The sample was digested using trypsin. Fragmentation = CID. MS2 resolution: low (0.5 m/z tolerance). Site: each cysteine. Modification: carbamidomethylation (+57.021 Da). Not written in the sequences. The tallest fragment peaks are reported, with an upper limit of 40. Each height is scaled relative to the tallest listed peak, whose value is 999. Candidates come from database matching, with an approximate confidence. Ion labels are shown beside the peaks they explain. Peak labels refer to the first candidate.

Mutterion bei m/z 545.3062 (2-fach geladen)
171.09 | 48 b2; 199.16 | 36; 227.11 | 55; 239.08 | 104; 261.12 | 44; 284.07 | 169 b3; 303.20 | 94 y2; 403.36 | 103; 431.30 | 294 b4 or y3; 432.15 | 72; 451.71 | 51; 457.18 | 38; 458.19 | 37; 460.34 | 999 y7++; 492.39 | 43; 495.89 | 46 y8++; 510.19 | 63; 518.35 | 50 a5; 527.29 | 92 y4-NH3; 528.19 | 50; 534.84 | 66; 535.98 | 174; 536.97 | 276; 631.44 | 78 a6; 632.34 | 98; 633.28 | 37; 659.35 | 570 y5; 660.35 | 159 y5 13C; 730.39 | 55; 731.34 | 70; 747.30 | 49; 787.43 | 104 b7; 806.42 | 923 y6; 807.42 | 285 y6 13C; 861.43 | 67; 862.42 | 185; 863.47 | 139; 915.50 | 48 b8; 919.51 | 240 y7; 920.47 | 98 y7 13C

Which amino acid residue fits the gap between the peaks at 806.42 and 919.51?
A difference of 113.09 is observed; it matches leucine or isoleucine (L/I), residue mass 113.08.

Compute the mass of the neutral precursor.
Using (m/z − 1.00728) × 2, the mass is 1088.598 Da.

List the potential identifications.
VAIFDLQQR 0.99

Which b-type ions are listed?
b2, b3, b7 and b8.

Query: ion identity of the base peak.
Ion y7++ is the peak at m/z 460.34: the last 7 residues (IFDLQQR), charge 2+.